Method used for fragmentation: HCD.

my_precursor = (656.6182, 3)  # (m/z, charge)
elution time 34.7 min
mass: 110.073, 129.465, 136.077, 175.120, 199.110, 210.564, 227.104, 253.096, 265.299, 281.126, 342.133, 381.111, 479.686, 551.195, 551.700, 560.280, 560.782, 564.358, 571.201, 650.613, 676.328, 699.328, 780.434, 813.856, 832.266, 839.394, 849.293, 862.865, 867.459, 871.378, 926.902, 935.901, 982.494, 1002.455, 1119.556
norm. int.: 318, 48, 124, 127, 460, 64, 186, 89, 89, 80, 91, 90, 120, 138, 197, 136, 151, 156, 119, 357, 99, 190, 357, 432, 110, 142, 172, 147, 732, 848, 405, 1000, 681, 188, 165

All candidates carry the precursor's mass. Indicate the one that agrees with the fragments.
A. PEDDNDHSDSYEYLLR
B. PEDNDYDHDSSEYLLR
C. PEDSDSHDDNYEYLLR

B fits best. Matches (b and y ions) = 9 for A, 16 for B and 7 for C.

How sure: 99%
What each peak is:
175.120,y1
564.358,y4
780.434,y6
867.459,y7
982.494,y8
1119.556,y9
560.280,y9 2+
699.328,y11 2+
813.856,y13 2+
871.378,y14 2+
935.901,y15 2+
227.104,b2
342.133,b3
571.201,b5
849.293,b7
551.195,b9 2+
862.865,y14-NH3 2+
926.902,y15-H2O 2+
832.266,b7-NH3
199.110,a2
650.613,prec-H2O 3+
253.096,int DH
110.073,imm(H)
136.077,imm(Y)
560.782,y9 2+ isotope